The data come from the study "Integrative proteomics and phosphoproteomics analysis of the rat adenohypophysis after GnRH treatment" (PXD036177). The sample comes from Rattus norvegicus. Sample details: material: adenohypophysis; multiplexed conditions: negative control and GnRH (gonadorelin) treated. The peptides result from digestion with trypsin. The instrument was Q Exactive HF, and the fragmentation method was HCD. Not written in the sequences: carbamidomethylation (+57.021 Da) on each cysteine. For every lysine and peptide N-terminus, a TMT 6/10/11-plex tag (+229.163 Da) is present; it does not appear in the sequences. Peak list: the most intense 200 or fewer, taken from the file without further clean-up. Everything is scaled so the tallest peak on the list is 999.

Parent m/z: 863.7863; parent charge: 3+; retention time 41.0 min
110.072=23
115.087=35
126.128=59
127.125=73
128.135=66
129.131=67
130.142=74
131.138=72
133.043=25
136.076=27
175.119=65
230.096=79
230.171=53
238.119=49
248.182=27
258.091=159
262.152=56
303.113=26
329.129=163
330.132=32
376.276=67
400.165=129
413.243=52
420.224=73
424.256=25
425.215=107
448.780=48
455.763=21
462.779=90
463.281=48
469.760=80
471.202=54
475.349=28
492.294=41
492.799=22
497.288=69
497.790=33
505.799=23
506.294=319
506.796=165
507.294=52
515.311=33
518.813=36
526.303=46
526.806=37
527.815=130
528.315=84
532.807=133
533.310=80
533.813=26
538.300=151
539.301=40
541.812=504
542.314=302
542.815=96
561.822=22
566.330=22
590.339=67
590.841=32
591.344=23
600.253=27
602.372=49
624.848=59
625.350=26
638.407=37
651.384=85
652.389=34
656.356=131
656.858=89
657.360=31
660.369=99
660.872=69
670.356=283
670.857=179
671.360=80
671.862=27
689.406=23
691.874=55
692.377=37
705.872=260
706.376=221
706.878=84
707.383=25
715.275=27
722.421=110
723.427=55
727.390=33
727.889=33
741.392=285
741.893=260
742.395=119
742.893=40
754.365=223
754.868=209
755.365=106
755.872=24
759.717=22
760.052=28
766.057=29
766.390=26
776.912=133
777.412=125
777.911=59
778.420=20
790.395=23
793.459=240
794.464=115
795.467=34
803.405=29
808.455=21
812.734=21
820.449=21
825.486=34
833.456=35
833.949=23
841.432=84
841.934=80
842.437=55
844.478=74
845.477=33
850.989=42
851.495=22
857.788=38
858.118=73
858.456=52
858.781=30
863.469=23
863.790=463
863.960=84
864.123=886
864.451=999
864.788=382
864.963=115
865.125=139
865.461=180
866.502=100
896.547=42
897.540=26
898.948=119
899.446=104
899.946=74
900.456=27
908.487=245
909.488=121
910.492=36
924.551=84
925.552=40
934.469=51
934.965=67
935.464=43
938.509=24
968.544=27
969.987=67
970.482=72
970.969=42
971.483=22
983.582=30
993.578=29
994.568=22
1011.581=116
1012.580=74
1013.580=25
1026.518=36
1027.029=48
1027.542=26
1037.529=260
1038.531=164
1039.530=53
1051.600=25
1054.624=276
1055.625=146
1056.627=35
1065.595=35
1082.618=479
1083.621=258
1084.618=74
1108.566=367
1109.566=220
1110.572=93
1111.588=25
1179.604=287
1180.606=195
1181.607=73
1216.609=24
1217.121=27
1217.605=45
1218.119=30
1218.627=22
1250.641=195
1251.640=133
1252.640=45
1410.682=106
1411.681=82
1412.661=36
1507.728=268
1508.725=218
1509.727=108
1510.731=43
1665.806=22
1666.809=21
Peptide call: ERPAAAVSAPCAAAEDAAILYSR - 98%
Mods: only the fixed ones; Formula: C108[13C]4H182N31[15N]O36S; Mass error: +5.8 ppm; Bonds covered: 18 of 22; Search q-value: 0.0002; Measured neutral mass: 2588.337 Da; Stretches of unproven order: E1-R2, P3-A6
Peak assignments: reporter at 126.128, reporter at 127.125, reporter at 128.135, reporter at 129.131, reporter at 130.142, reporter at 131.138, immonium C(cam) at 133.043, immonium Y at 136.076, y1 at 175.119, internal PC-CO at 230.096, cleaved tag at 230.171, internal PC at 258.091, y2 at 262.152, internal CAA at 303.113, internal APC at 329.129, internal APC isotope at 330.132, internal APCA at 400.165, b6 2+ at 413.243, y3 at 425.215, b7 2+ at 462.779, b7 2+ isotope at 463.281, internal PCAAA at 471.202, b8-H2O 2+ at 497.288, b8-H2O 2+ isotope at 497.790, b8 2+ at 506.294, b8 2+ isotope at 506.796, b8 2+ 2nd isotope at 507.294, b2 at 515.311, b9-H2O 2+ at 532.807, b9-H2O 2+ isotope at 533.310, b9-H2O 2+ 2nd isotope at 533.813, y4 at 538.300, y4 isotope at 539.301, b9 2+ at 541.812, b9 2+ isotope at 542.314, b9 2+ 2nd isotope at 542.815, b10 2+ at 590.339, b10 2+ isotope at 590.841, b10 2+ 2nd isotope at 591.344, y5 at 651.384, y5 isotope at 652.389, b11 2+ at 670.356, b11 2+ isotope at 670.857, b11 2+ 2nd isotope at 671.360, b11 2+ 3rd isotope at 671.862, b12 2+ at 705.872, b12 2+ isotope at 706.376, b12 2+ 2nd isotope at 706.878, b12 2+ 3rd isotope at 707.383, y6 at 722.421, y6 isotope at 723.427, b13 2+ at 741.392, b13 2+ isotope at 741.893, b13 2+ 2nd isotope at 742.395, b13 2+ 3rd isotope at 742.893, y14 2+ at 754.365, y14 2+ isotope at 754.868, y14 2+ 2nd isotope at 755.365, y14 2+ 3rd isotope at 755.872, b14 2+ at 776.912, b14 2+ isotope at 777.412, b14 2+ 2nd isotope at 777.911, y7 at 793.459, y7 isotope at 794.464, y7 2nd isotope at 795.467, b6-NH3 at 808.455, b6 at 825.486, b15 2+ at 841.432, b15 2+ isotope at 841.934, b15 2+ 2nd isotope at 842.437, prec-H2O 3+ at 857.788, prec-H2O 3+ isotope at 858.118, prec-H2O 3+ 2nd isotope at 858.456, b16 2+ at 898.948, b16 2+ isotope at 899.446, b16 2+ 2nd isotope at 899.946, y8 at 908.487, y8 isotope at 909.488, y8 2nd isotope at 910.492, b7 at 924.551, b7 isotope at 925.552, b17 2+ at 934.469, b17 2+ isotope at 934.965, b17 2+ 2nd isotope at 935.464, b18 2+ at 969.987, b18 2+ isotope at 970.482, a8 at 983.582, b8-H2O at 993.578, b8 at 1011.581, b8 isotope at 1012.580, b8 2nd isotope at 1013.580, b19 2+ at 1026.518, b19 2+ isotope at 1027.029, y9 at 1037.529, y9 isotope at 1038.531, y9 2nd isotope at 1039.530, a9 at 1054.624, a9 isotope at 1055.625, a9 2nd isotope at 1056.627, b9-NH3 at 1065.595, b9 at 1082.618, b9 isotope at 1083.621, b9 2nd isotope at 1084.618, y10 at 1108.566, y10 isotope at 1109.566, y10 2nd isotope at 1110.572, y11 at 1179.604, y11 isotope at 1180.606, y11 2nd isotope at 1181.607, y12 at 1250.641, y12 isotope at 1251.640, y12 2nd isotope at 1252.640, y13 at 1410.682, y13 isotope at 1411.681, y14 at 1507.728, y14 isotope at 1508.725, y14 2nd isotope at 1509.727, y14 3rd isotope at 1510.731, y16 at 1665.806, y16 isotope at 1666.809